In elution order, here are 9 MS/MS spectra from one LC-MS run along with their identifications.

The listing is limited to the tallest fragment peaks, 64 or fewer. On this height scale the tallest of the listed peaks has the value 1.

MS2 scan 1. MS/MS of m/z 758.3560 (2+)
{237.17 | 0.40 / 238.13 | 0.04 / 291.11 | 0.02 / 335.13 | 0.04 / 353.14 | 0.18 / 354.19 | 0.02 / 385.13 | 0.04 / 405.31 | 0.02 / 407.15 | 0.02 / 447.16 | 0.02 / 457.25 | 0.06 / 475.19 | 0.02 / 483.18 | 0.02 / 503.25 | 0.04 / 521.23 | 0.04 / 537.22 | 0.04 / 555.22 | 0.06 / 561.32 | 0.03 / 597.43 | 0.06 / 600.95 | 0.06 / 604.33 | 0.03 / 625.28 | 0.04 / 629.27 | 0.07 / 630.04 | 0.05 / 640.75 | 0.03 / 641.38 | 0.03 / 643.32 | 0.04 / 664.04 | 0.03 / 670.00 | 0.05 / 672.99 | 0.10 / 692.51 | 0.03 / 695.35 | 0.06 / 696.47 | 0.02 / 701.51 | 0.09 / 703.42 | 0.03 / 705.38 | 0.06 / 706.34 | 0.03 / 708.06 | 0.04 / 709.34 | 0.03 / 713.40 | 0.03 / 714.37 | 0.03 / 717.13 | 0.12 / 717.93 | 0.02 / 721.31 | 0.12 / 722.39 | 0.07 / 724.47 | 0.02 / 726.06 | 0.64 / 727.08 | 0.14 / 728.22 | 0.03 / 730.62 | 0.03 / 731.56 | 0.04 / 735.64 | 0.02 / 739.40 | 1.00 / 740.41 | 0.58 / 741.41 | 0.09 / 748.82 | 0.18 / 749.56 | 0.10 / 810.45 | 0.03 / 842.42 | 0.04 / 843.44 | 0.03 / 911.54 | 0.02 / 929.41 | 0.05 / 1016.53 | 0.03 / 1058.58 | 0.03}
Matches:
  IGSGPSSSHTM[+15.9949]GPQR selected as M+1, probability 99%
Molecular formula: C60H99N21O23S
Taxon: Clostridioides difficile
Labelled peaks:
457.25	y4
604.33	y5
672.99	y13++
701.51	y14++
705.38	y6
706.34	y6 13C
748.82	parent-H2O++
810.45	b9
842.42	y7
843.44	y7 13C
929.41	y8
1016.53	y9
1058.58	b11

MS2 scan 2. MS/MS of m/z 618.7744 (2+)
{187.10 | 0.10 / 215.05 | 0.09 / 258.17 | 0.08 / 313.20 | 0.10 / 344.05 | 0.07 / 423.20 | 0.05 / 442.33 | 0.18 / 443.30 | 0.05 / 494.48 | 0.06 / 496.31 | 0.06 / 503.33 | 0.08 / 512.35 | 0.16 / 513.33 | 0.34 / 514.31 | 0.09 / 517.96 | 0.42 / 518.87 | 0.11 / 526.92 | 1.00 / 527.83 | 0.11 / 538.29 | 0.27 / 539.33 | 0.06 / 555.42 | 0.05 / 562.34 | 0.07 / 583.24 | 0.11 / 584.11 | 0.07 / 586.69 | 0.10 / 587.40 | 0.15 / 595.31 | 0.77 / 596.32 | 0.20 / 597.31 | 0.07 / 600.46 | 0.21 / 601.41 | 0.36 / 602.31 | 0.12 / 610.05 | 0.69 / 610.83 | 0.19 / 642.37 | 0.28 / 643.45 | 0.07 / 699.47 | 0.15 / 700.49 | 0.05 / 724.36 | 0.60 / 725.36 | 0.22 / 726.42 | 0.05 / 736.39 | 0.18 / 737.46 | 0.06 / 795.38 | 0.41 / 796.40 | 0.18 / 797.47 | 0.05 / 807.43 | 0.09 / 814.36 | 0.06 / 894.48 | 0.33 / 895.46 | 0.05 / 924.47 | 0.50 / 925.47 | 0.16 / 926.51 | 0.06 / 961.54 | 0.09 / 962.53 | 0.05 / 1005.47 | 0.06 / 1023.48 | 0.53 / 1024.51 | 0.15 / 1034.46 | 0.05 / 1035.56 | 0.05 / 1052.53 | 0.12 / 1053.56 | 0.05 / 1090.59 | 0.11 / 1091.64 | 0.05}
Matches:
  ALQEAEGN[+0.9840]M[+15.9949]EK, probability 99%
Molecular formula: C49H81N13O22S
Taxon: Clostridioides difficile
Labelled peaks:
258.17	y2-H2O
313.20	b3
423.20	y3
442.33	b4
443.30	b4 13C
496.31	b5-NH3
513.33	b5
514.31	b5 13C
517.96	y9-H2O++
526.92	y9++
538.29	y4
539.33	y4 13C
583.24	y10++
595.31	y5
596.32	y5 13C
610.05	parent-H2O++
642.37	b6
643.45	b6 13C
699.47	b7
700.49	b7 13C
724.36	y6
725.36	y6 13C
795.38	y7
814.36	b8
924.47	y8
925.47	y8 13C
961.54	b9
962.53	b9 13C
1034.46	y9-H2O
1035.56	y9-NH3
1052.53	y9
1053.56	y9 13C
1090.59	b10
1091.64	b10 13C

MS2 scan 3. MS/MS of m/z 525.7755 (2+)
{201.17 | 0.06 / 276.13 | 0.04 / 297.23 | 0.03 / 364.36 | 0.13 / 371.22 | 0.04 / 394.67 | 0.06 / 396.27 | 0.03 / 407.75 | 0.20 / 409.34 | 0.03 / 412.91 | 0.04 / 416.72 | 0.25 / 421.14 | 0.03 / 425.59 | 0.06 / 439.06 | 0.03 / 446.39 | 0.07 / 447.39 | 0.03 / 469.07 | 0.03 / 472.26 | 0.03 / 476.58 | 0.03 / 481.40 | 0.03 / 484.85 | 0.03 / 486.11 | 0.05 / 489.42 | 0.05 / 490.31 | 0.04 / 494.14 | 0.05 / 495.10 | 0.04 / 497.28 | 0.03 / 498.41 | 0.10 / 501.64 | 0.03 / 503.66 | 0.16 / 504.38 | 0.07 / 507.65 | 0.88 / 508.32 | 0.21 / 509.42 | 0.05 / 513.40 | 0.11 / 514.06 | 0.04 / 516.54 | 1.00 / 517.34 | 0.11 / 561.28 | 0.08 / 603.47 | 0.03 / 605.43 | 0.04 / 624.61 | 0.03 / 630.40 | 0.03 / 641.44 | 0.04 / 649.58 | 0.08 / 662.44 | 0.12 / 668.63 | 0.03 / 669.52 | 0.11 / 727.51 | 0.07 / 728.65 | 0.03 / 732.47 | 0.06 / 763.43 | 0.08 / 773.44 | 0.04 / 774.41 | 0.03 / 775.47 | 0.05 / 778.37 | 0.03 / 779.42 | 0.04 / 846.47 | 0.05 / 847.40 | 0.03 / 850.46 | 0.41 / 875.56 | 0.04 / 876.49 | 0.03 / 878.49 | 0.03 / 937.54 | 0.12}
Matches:
  ISSTTN[+0.9840]GLTR, probability 98%
Molecular formula: C42H75N13O18
Taxon: Clostridioides difficile
Labelled peaks:
201.17	b2
276.13	y2
416.72	y8-H2O++
446.39	y4
447.39	y4 13C
472.26	b5-H2O
490.31	b5
516.54	parent-H2O++
561.28	y5
605.43	b6
662.44	y6
763.43	y7
775.47	b8
850.46	y8
876.49	b9
937.54	y9

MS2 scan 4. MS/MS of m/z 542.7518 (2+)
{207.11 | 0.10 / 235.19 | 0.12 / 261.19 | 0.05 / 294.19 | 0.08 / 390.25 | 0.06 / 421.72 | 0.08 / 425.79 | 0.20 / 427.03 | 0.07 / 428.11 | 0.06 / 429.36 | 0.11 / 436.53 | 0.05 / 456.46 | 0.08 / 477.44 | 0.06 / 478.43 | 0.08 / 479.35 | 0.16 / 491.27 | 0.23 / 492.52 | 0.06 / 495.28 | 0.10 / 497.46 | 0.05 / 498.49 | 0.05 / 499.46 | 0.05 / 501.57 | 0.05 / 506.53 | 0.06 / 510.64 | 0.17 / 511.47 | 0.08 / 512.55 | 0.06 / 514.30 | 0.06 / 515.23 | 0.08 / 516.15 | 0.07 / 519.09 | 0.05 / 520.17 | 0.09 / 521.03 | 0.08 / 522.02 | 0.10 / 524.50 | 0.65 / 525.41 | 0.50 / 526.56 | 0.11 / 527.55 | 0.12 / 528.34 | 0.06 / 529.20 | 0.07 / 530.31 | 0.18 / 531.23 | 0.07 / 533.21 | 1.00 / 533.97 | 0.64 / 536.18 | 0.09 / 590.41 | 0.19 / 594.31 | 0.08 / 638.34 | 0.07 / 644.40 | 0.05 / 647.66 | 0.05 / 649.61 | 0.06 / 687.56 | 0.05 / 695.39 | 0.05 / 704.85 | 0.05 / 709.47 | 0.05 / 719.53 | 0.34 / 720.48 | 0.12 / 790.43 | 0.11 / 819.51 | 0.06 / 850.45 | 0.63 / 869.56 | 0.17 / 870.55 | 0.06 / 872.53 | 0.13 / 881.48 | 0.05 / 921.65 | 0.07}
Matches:
  YAMEVTN[+0.9840]AGK, probability 95%
Molecular formula: C46H73N11O17S
Taxon: Clostridioides difficile
Labelled peaks:
207.11	a2
235.19	b2
390.25	y4
425.79	y8++
491.27	y5
495.28	b4
590.41	y6
594.31	b5
695.39	b6
719.53	y7
720.48	y7 13C
850.45	y8
881.48	b8

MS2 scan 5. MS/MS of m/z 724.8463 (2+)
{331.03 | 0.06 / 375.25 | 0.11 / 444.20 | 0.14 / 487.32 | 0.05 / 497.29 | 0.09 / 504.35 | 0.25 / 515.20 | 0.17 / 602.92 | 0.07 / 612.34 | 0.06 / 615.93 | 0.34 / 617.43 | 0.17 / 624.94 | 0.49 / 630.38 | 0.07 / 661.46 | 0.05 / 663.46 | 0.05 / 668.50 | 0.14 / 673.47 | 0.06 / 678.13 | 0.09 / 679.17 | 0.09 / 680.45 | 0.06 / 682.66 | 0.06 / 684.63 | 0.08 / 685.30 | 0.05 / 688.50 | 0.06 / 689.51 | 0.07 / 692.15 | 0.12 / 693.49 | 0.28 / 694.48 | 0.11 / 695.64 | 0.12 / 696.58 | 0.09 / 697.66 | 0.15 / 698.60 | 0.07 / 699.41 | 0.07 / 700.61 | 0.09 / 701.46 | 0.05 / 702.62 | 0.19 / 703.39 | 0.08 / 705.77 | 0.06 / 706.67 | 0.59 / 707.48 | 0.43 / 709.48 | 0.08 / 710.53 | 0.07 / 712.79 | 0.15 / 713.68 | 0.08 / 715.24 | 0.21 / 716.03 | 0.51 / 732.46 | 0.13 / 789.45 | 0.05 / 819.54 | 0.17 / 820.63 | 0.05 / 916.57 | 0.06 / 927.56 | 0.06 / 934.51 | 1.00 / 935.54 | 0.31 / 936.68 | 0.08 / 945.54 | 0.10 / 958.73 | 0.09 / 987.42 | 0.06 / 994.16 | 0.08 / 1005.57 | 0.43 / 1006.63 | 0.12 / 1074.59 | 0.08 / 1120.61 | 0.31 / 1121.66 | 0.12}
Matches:
  LSQDAN[+0.9840]SDIESIR, probability 99%
Molecular formula: C58H97N17O26
Taxon: Clostridioides difficile
Labelled peaks:
375.25	y3
444.20	b4
497.29	b5-H2O
504.35	y4
515.20	b5
612.34	b6-H2O
617.43	y5
624.94	y11++
630.38	b6
668.50	y12++
699.41	b7-H2O
716.03	parent-H2O++
732.46	y6
819.54	y7
820.63	y7 13C
916.57	y8-H2O
927.56	b9-H2O
934.51	y8
935.54	y8 13C
945.54	b9
1005.57	y9
1006.63	y9 13C
1074.59	b10
1120.61	y10
1121.66	y10 13C

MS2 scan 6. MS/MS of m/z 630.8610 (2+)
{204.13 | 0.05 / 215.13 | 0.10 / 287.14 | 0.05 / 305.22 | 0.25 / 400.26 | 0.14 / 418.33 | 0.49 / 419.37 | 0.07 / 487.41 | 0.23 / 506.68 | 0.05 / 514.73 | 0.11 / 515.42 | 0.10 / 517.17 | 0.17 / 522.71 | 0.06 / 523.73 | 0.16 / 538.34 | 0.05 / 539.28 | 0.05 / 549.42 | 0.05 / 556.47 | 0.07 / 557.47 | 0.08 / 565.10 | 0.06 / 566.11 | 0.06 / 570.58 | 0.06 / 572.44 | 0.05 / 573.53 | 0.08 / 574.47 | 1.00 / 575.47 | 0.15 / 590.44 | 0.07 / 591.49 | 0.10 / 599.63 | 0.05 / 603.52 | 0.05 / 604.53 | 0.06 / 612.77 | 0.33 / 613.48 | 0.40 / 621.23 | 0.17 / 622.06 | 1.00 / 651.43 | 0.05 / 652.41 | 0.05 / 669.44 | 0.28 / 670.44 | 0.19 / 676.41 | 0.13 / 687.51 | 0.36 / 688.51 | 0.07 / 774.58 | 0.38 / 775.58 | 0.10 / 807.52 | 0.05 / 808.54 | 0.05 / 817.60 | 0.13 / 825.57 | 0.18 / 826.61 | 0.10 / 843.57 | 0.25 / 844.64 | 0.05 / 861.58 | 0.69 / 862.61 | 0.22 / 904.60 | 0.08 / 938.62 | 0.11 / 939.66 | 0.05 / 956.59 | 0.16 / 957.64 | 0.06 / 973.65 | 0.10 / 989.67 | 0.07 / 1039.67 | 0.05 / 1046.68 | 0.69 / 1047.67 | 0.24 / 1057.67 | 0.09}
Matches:
  LTGQSSIGVITGK, probability 99%
Molecular formula: C54H97N15O19
Labelled peaks:
204.13	y2
215.13	b2
305.22	y3
400.26	b4
418.33	y4
419.37	y4 13C
487.41	b5
574.47	y6
575.47	y6 13C
622.06	parent-H2O++
669.44	b7-H2O
687.51	y7
688.51	y7 13C
774.58	y8
775.58	y8 13C
825.57	b9-H2O
826.61	b9-H2O 13C
843.57	b9
861.58	y9
862.61	y9 13C
938.62	b10-H2O
956.59	b10
957.64	b10 13C
989.67	y10
1039.67	b11-H2O
1046.68	y11
1047.67	y11 13C
1057.67	b11

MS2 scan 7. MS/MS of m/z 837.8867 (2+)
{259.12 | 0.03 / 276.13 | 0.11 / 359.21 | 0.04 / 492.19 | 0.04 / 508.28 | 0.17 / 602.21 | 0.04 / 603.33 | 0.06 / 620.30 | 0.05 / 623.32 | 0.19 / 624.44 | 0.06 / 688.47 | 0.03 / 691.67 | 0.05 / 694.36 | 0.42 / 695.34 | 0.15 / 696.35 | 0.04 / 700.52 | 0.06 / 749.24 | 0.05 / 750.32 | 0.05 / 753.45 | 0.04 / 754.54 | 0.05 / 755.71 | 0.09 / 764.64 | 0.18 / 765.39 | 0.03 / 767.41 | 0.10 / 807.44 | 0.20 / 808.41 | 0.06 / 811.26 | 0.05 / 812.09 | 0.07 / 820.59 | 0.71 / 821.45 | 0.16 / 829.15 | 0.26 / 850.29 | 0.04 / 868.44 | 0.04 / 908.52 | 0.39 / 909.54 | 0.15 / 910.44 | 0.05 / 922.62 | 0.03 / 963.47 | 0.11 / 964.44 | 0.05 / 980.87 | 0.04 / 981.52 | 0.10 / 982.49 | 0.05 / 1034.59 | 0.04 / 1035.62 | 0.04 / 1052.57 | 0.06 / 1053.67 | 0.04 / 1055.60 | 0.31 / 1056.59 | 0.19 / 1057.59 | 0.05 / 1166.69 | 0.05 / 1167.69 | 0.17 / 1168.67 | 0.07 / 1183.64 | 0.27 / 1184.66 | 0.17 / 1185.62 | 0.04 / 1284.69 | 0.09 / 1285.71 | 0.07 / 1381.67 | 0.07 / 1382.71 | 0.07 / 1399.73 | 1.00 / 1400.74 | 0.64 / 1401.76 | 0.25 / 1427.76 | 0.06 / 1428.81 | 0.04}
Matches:
  FQN[+0.9840]TQFTIADMETK, probability 95%
Molecular formula: C73H111N17O26S
Taxon: Clostridioides difficile
Labelled peaks:
259.12	b2-NH3
276.13	b2
359.21	y3-H2O
492.19	b4
508.28	y4
603.33	b5-NH3
620.30	b5
623.32	y5
624.44	y5 13C
694.36	y6
695.34	y6 13C
700.52	y12++
750.32	b6-NH3
764.64	y13++
767.41	b6
807.44	y7
808.41	y7 13C
829.15	parent-H2O++
868.44	b7
908.52	y8
909.54	y8 13C
963.47	b8-H2O
981.52	b8
982.49	b8 13C
1034.59	b9-H2O
1052.57	b9
1053.67	b9 13C
1055.60	y9
1056.59	y9 13C
1166.69	y10-NH3
1167.69	b10
1168.67	b10 13C
1183.64	y10
1184.66	y10 13C
1284.69	y11
1285.71	y11 13C
1381.67	y12-H2O
1399.73	y12
1400.74	y12 13C
1427.76	b12
1428.81	b12 13C

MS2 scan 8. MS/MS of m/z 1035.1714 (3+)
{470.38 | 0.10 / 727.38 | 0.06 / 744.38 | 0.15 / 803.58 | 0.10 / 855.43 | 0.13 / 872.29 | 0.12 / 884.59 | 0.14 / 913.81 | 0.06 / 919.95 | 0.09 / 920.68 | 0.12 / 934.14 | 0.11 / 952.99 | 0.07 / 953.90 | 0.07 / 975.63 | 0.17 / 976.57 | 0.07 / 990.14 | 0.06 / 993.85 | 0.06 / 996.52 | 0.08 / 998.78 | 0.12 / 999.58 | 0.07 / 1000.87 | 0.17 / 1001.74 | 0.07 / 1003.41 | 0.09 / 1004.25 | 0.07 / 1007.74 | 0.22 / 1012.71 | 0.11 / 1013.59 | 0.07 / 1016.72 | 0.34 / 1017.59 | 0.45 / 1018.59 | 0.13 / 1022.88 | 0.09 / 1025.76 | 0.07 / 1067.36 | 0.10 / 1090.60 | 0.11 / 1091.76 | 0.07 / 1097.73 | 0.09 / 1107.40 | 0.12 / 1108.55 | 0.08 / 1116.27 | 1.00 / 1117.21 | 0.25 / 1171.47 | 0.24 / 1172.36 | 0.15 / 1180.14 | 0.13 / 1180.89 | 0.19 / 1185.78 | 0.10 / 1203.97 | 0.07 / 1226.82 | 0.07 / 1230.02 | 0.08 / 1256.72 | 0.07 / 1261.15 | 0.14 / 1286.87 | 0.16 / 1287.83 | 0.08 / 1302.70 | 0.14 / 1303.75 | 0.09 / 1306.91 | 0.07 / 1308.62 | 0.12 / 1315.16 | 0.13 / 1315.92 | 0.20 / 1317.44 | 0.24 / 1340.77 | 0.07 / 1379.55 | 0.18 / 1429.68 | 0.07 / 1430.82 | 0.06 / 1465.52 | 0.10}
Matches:
  DMVQGNVQPTNRPSDLM[+15.9949]IDGDGYLPVVR selected as M+1, probability 95%
Molecular formula: C131H212N38O45S2
Taxon: Clostridioides difficile
Labelled peaks:
470.38	y4
727.38	b7-NH3
744.38	b7
803.58	y7
855.43	b8-NH3
872.29	b8
919.95	y25+++
952.99	y26+++
975.63	y9
976.57	y9 13C
1016.72	y18++
1090.60	y10
1091.76	y10 13C
1116.27	y20++
1180.14	y21++
1230.02	y22++
1286.87	y23++
1315.16	y24++
1317.44	b24++
1340.77	b12
1379.55	y25++

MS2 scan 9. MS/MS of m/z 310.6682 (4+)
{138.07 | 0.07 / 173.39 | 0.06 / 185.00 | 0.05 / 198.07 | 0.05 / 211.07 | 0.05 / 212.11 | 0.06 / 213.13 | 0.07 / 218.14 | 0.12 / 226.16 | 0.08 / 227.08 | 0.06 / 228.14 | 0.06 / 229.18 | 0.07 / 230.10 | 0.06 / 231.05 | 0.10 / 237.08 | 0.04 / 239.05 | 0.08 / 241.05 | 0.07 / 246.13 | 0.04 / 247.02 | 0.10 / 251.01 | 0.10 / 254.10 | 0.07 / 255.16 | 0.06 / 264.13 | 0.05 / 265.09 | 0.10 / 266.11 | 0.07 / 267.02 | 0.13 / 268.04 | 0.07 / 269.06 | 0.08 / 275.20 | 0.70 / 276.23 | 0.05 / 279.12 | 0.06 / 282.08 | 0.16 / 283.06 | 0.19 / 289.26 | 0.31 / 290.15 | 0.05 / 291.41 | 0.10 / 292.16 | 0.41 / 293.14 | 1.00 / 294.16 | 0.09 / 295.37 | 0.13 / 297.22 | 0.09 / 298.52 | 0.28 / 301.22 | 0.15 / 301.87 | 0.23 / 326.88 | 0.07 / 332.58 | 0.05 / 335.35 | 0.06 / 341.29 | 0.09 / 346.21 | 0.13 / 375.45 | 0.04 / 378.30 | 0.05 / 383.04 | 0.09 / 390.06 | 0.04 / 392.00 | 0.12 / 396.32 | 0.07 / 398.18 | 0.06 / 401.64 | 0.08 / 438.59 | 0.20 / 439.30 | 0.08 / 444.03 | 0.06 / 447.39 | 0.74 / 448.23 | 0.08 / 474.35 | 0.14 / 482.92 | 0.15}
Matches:
  DKAEAHIQAGAK selected as M+1, probability 99%
Molecular formula: C52H87N17O18
Taxon: Clostridioides difficile
Labelled peaks:
218.14	y2
275.20	y3
297.22	b3-H2O
346.21	y4
447.39	b8++
474.35	y5
482.92	b9++

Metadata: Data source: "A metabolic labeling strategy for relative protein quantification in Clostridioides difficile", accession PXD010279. Origin (species): Clostridioides difficile 630. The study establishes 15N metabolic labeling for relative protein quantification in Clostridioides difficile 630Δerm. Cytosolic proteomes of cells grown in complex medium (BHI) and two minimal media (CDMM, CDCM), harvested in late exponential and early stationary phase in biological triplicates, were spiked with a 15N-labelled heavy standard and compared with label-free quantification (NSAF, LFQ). Cytosolic protein from sonicated cells, 14N sample mixed 1:1 with 15N heavy standard, SDS-PAGE with 10 gel slices, in-gel trypsin digestion, iRT peptides; nanoLC C18 80 min gradient, LTQ Orbitrap Velos Pro, top-20 DDA. Conditions of this sample: strain: 630Δerm; material: cells; extract: cytosolic protein fraction; medium: brain heart infusion (BHI) complex medium; time: late exponential phase; internal standard: 15N-labelled cells grown on 15N-CDCM. The proteins had been digested by trypsin. The instrument in this experiment was LTQ Orbitrap Velos; ions were fragmented by CID. The fragment scans are low resolution (about ±0.5 m/z).